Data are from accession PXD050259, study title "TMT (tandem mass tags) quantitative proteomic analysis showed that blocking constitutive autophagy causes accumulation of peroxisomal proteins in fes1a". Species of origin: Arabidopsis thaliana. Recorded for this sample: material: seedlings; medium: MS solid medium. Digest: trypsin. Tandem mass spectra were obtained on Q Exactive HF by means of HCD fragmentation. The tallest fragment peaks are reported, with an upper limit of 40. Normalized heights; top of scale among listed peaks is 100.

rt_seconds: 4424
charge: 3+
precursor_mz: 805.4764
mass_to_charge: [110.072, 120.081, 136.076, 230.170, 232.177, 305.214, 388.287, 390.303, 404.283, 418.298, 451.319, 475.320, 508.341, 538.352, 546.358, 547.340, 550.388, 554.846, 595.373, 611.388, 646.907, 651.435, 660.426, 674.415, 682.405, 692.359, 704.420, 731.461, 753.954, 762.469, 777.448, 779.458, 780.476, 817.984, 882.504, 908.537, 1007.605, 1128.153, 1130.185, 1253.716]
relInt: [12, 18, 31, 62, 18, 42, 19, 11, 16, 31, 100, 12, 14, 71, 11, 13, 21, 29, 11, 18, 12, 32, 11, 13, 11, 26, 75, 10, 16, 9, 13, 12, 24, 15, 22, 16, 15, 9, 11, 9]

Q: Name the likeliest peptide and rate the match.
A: (+304.21)-LEK(+304.21)EIADVQEISK(+304.21) - 90%

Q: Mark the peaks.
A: cleaved tag at 305.214, a1 at 390.303, b1 at 418.298, y1 at 451.319, y2 at 538.352, b2 at 547.340, b4(2+) at 554.846, b5(2+) at 611.388, b6(2+) at 646.907, y3 at 651.435, b7(2+) at 704.420, b8(2+) at 753.954, y4-H2O at 762.469, y4 at 780.476, b9(2+) at 817.984, b10(2+) at 882.504, y5 at 908.537, y6 at 1007.605

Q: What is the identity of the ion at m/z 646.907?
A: The peak at m/z 646.907 is the ion b6(2+), which here means the first 6 residues (LEKEIA), charge 2+.

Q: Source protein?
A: ATP synthase subunit d, mitochondrial (At3g52300, Q9FT52), residues 124 to 136.